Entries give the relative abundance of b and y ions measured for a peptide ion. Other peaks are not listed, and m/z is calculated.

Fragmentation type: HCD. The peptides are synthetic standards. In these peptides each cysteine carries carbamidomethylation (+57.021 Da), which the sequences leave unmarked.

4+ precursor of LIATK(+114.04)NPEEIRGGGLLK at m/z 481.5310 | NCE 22
147.113	10	y1
227.175	140	b2
298.213	10	b3
378.224	20	b6^2
390.228	170	y11^3
407.269	30	y8^2
471.790	50	y9^2
508.955	50	y13^3
536.311	30	y10^2
542.637	110	y14^3
555.309	10	b15^3
566.316	999	y15^3
584.838	380	y11^2
604.011	150	y16^3
641.398	10	b5
641.859	120	y12^2
755.441	20	b6
762.928	40	y13^2
775.918	10	b14^2

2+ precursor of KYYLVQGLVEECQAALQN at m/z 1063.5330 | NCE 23
261.119	906	y2
292.166	70	b2
374.203	651	y3
445.241	279	y4
455.229	139	b3
516.278	163	y5
568.313	349	b4
644.336	93	y6
667.381	790	b5
741.869	46	b12^2
795.440	534	b6
804.367	163	y7
805.898	163	b13^2
841.416	604	b14^2
852.461	139	b7
876.935	999	b15^2
933.477	604	b16^2
965.545	581	b8
997.506	581	b17^2
1062.452	209	y9
1064.614	837	b9
1161.521	93	y10
1193.656	232	b10
1322.699	163	b11
1331.626	93	y12
1459.685	46	y13
1482.730	46	b12

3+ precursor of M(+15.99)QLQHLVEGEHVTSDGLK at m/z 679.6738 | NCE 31
147.113	945	y1
260.197	150	y2
276.101	719	b2
317.218	913	y3
327.655	75	b5^2
384.197	107	b6^2
389.185	505	b3
428.730	741	y8^2
432.245	97	y4
498.253	54	b8^2
517.244	129	b4
519.277	215	y5
521.762	387	y10^2
586.283	150	y11^2
620.325	999	y6
635.817	226	y12^2
654.303	279	b5
659.814	419	b11^2
692.359	258	y13^2
709.348	161	b12^2
719.393	784	y7
759.872	86	b13^2
760.889	774	y14^2
767.387	269	b6
824.918	204	y15^2
856.452	333	y8
860.902	236	b15^2
866.455	161	b7
881.460	408	y16^2
889.412	290	b16^2
945.489	54	y17^2
945.954	86	b17^2
985.495	75	y9
995.498	150	b8
1042.516	376	y10
1181.562	354	b10
1270.627	290	y12
1383.711	150	y13

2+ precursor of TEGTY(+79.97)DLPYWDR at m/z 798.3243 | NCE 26
175.119	90	y1
231.098	150	b2
288.119	30	b3
290.146	50	y2
389.167	40	b4
476.225	110	y3
639.289	40	y4
683.279	300	y10^2
736.341	999	y5
747.223	70	b6
747.800	30	y11^2
849.425	140	y6
860.307	60	b7
964.452	120	y7
1207.482	150	y8
1308.530	40	y9
1365.551	200	y10